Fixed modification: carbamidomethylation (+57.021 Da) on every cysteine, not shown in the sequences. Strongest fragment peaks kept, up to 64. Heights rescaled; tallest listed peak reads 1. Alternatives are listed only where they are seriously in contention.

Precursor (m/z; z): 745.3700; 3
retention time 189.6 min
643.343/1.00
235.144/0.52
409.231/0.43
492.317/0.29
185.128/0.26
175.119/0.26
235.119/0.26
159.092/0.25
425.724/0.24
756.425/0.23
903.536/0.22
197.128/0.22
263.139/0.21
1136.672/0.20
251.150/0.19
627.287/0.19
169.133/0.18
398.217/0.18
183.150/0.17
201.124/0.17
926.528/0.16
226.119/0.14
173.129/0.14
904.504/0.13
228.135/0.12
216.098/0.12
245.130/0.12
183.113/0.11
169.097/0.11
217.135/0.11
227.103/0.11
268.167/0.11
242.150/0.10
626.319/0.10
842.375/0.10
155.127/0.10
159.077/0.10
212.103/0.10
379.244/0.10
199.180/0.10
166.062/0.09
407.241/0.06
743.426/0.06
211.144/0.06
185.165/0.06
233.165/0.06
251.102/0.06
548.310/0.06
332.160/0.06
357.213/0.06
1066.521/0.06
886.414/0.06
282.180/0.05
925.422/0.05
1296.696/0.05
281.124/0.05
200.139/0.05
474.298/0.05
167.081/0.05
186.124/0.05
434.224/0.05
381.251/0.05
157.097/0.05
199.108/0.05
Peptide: VYSASQWDCPLGLIPHPHR at M+1 (confidence 90%)
Modifications: only the fixed ones; Monoisotopic mass: 2232.0898 Da; Share of listed intensity explained: 40%; Protein's organism: Homo sapiens; Precursor neutral mass: 2233.088 Da (M+1 peak); Order not shown by the fragments: V1-Y2, S3-D8, P10-L11, G12-L13, P15-H16, P17-H18
Labelled peaks:
ion	m/z
W immonium	159.09
y_1+	175.12
a_2+	235.14
b_2-H2O+	245.13
b_2+	263.14
int PLG	268.17
b_3-H2O+	332.16
int PLGL	381.25
y_3+	409.23
y_5-NH3+	626.32
y_5+	643.34
y_6+	756.43
y_8+	926.53
y_10+	1136.67
y_11+	1296.70

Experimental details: Sample source (organism): Homo sapiens. Recorded for this sample: material: eutopic endometrial stromal cells; method: SILAC spike-in standard, Q Exactive LC-MS/MS. Protease used: trypsin. Spectra were acquired by HCD fragmentation.